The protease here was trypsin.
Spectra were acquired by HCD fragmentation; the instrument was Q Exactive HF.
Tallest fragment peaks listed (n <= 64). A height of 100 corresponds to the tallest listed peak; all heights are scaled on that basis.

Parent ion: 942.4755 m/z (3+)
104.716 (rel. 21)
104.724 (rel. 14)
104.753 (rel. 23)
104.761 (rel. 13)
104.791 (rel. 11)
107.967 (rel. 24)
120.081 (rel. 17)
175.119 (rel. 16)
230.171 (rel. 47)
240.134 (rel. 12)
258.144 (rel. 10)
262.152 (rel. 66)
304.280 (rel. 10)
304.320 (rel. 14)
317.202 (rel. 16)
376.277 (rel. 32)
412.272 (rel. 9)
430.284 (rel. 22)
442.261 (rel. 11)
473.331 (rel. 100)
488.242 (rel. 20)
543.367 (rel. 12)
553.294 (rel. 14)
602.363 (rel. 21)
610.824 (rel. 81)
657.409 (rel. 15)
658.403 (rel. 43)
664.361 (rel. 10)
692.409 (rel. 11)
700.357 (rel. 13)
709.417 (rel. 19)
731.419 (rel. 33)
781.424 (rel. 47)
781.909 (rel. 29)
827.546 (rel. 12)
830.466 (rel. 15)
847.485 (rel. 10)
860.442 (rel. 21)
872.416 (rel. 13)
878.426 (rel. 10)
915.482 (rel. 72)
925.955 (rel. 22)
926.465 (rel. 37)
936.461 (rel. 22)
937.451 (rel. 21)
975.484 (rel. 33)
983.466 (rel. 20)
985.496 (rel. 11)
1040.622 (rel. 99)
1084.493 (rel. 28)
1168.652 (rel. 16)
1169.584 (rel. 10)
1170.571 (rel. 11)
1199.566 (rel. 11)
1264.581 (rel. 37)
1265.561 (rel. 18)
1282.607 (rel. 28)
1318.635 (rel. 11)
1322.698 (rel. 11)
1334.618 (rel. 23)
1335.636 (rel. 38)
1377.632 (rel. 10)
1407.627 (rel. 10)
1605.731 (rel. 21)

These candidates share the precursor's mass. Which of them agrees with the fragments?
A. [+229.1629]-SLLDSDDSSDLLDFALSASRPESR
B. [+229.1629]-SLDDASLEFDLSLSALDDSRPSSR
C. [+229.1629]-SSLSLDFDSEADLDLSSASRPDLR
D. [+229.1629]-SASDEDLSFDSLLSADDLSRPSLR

Choice A ([+229.1629]-SLLDSDDSSDLLDFALSASRPESR). Count the b and y ions that match: 18 for A, 5 for B, 2 for C and 2 for D.

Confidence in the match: near certain, 99%
Annotation: y(11)++ = 610.824 | y(2) = 262.152 | whole tag = 230.171 | y(14)++ = 781.424 | b(4) = 658.403 | y(17)++ iso1 = 926.465 | b(10) = 1264.581 | b(7) = 975.484 | y(20)++ = 1084.493 | b(22)++ = 1282.607 | b(2) = 430.284 | precursor-H2O+++ = 936.461 | y(17)++ = 925.955 | b(6) = 860.442 | y(18)++ = 983.466 | y(4) = 488.242 | imm F = 120.081 | y(1) = 175.119 | b(1) = 317.202 | y(8)-NH3 = 872.416 | b(3) = 543.367 | y(9)-NH3 = 985.496 | y(12)-NH3 = 1318.635 | b(20)++ = 1169.584 | b(11) = 1377.632 | b(2)-H2O = 412.272